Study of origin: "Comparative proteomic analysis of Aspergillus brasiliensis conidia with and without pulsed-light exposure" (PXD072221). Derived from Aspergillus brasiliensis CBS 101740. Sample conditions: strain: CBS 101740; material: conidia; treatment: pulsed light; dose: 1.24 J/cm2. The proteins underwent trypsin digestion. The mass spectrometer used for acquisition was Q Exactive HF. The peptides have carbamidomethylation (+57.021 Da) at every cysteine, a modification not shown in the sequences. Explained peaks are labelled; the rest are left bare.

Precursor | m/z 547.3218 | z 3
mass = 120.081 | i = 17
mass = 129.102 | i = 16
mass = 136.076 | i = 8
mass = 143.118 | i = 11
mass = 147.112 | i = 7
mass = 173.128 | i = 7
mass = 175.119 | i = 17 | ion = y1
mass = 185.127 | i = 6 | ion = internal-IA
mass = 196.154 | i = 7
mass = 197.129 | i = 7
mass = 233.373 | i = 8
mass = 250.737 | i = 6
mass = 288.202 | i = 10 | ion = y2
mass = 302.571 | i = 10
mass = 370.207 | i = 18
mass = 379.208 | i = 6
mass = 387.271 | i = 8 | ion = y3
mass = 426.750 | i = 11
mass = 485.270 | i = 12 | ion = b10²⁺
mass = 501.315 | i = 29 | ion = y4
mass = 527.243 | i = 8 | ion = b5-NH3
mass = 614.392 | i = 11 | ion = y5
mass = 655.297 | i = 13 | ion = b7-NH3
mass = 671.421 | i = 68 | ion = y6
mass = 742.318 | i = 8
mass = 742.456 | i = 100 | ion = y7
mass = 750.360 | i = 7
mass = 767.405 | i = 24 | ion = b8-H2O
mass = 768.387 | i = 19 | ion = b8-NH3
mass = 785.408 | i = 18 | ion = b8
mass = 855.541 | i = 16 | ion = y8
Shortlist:
* QATKDAGLIAGLNVLR, probability 0.99
Intensity explained: 70%
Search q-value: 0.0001
Source protein: Endoplasmic reticulum chaperone BIP (ASPBRDRAFT_54786, A0A1L9UND1)
Location: 154-169
Order not fixed by the main ion series: Q1-L8